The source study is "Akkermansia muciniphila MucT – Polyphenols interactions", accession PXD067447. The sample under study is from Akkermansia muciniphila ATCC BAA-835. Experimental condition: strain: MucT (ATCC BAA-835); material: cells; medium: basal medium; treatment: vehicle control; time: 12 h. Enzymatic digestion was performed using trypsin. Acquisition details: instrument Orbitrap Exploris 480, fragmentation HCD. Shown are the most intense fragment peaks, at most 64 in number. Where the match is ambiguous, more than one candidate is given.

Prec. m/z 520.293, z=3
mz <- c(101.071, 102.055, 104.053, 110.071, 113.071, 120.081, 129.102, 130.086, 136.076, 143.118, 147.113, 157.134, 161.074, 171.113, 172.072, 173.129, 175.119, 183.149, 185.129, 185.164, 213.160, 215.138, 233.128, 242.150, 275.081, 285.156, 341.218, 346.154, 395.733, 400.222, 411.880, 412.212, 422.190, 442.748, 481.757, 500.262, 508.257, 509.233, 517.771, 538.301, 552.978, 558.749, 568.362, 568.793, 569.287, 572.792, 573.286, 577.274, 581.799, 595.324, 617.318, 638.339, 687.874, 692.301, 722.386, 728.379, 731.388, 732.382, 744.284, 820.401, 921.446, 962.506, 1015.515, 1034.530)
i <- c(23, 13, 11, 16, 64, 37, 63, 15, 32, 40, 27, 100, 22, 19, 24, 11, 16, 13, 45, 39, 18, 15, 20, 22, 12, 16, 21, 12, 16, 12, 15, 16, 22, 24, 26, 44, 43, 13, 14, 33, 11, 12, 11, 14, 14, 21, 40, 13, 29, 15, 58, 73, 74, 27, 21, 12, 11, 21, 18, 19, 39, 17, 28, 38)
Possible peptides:
#1 ALVLQLTKDMANGGK - 0.99
Monoisotopic mass: 1557.8549 Da
Bond coverage: 9 of 14
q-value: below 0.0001
Protein match: Alpha-N-acetylglucosaminidase (Amuc_1220, B2URG0)
Location: 360-374
Measured neutral mass: 1557.857 Da
Matched peaks: 157.13 = a2; 687.87 = y13 2+; 638.34 = y12 2+; 129.10 = y1-H2O; 185.13 = b2; 573.29 = y11-NH3 2+; 921.45 = y9; 1034.53 = y10; 581.80 = y11 2+; 147.11 = y1; 692.30 = y7; 101.07 = imm Q; 572.79 = y11-H2O 2+; 341.22 = int. VLQ; 820.40 = y8; 130.09 = y1-NH3; 517.77 = y10 2+; 577.27 = y6; 104.05 = imm M
Further peaks fit a co-eluting peptide: NGIPYPWHYGVTR (3+, m/z 520.60): 172.07 = b2; 175.12 = y1; 285.16 = b3; 595.32 = y5; 732.38 = y6; 1015.52 = y8